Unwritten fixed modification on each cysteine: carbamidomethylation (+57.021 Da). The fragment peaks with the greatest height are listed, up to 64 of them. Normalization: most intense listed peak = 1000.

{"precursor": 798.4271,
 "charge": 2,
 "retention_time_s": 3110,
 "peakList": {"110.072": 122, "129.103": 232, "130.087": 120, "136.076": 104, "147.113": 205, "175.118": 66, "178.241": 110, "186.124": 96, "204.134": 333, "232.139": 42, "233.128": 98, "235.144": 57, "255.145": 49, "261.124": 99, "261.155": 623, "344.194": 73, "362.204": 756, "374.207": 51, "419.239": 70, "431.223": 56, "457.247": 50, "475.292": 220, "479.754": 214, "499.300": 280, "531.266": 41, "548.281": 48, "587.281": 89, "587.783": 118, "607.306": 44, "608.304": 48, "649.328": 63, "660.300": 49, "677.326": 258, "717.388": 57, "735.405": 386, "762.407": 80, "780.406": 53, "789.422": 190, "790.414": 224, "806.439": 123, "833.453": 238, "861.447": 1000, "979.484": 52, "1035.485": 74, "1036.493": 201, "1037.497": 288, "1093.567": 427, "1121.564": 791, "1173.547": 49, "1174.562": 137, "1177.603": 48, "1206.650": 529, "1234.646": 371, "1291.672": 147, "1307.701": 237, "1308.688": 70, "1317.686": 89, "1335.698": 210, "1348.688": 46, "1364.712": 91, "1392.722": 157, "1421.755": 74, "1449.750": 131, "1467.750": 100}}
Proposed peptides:
- VYREEIAPYLTGGK	99%
Theoretical neutral mass: 1594.8355 Da | Mass error: +2.6 ppm | Bond coverage: 11 of 13 | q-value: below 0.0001
Identified fragments: y1-H2O (129.103), y1-NH3 (130.087), immonium Y (136.076), y1 (147.113), y2-H2O (186.124), y2 (204.134), internal PY-CO (233.128), a2 (235.144), internal PY (261.124), y3 (261.155), y4-H2O (344.194), y4 (362.204), internal PYL (374.207), b3 (419.239), b7^2+ (431.223), y5 (475.292), b8^2+ (479.754), b4 (548.281), a5 (649.328), b5-NH3 (660.300), b5 (677.326), y7-H2O (717.388), y7 (735.405), precursor-H2O^2+ (789.422), b6 (790.414), y8 (806.439), a7 (833.453), b7 (861.447), a9 (1093.567), b9 (1121.564), y11 (1177.603), a10 (1206.650), b10 (1234.646), a11 (1307.701), b11-H2O (1317.686), b11 (1335.698), b12 (1392.722), b13 (1449.750)

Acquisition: The sample was obtained from Moorella thermoacetica ATCC 39073. Recorded for this sample: strain: ATCC 39073. Proteins were proteolysed with trypsin. Setup: Orbitrap Fusion Lumos, HCD.